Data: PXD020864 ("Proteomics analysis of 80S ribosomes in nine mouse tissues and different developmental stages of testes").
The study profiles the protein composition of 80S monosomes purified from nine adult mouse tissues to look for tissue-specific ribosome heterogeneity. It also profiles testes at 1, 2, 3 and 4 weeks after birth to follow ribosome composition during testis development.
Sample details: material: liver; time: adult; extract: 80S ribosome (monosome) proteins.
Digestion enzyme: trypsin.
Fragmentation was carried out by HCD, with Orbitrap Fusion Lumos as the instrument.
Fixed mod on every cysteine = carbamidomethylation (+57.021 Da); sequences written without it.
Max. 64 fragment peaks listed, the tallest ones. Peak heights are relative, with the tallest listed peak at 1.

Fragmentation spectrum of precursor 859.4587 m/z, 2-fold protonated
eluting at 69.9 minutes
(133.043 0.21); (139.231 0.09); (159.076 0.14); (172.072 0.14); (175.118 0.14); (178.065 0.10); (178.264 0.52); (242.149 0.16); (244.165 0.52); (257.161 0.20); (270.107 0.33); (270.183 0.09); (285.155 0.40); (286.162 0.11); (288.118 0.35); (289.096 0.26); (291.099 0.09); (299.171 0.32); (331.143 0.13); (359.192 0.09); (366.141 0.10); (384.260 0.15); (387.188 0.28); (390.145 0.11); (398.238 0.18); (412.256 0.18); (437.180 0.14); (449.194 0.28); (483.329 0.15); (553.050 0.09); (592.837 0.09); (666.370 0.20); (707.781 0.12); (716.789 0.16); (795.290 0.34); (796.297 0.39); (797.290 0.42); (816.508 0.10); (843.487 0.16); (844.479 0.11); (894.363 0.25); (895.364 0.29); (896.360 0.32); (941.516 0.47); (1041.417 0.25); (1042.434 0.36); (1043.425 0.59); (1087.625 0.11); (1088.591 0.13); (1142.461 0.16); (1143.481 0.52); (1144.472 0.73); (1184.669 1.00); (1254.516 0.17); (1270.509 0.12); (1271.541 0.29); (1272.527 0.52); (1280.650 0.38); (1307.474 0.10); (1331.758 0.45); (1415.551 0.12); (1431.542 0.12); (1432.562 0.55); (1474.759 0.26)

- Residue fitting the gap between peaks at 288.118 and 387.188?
  Spacing 99.070 -> valine (V), residue mass 99.068.

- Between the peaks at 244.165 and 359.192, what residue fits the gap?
  It works out to 115.027, which fits aspartate (D) (residue mass 115.027).

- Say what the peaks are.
  244.165 [y2], 359.192 [y3], 843.487 [y8], 1087.625 [y10], 1184.669 [y11], 592.837 [y11^2+], 666.370 [y12^2+], 159.076 [b2], 288.118 [b3], 387.188 [b4], 1474.759 [b14], 270.107 [b3-18]

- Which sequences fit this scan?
  GTEVFPMLGSVLKDPK
Match probability: 99%

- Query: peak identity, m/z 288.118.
  m/z 288.118: b3, the first 3 residues (GTE), charge 1+.

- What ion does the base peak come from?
  m/z 1184.669 represents y11, namely the last 11 residues (PMLGSVLKDPK), charge 1+.

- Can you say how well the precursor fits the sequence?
  Using the theoretical m/z of 859.4633, one obtains an error of -5.4 ppm.